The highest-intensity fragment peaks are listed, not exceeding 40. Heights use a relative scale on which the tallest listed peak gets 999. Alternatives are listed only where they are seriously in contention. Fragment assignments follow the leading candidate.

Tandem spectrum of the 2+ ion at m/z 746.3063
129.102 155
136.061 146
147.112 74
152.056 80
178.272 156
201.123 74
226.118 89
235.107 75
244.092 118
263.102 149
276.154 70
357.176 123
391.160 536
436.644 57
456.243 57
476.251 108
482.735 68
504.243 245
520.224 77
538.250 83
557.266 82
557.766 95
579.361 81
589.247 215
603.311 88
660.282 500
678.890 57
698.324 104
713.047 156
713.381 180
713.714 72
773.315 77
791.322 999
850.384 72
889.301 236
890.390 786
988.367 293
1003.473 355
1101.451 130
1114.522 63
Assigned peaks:
147.11  y1
276.15  y2
520.22  y4
889.30  y7
988.37  y8
1101.45  y9
263.10  b2
391.16  b3
504.24  b4
603.31  b5
129.10  y1-H2O
589.25  y5-H3PO4
660.28  y6-H3PO4
791.32  y7-H3PO4
436.64  y7-NH3^2
890.39  y8-H3PO4
1003.47  y9-H3PO4
235.11  a2
476.25  a4
244.09  DQ internal
357.18  DQL internal
456.24  DQLV internal
Call: FDQLVMAS[+79.9663]DEEK
ID confidence: 99%
Mods: phosphorylation on S8; Calculated mass: 1490.6000 Da; Mass error: -1.3 ppm; Neutral mass: 1490.598 Da; Order taken from the database: F1-D2, M6-S8, D9-E10

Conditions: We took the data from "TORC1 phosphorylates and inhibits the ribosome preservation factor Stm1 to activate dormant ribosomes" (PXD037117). Organisms in this study: Saccharomyces cerevisiae and Homo sapiens. Sample conditions: extract: phosphopeptides (Fe(III)-IMAC enrichment). The peptides were measured on Orbitrap Fusion Lumos.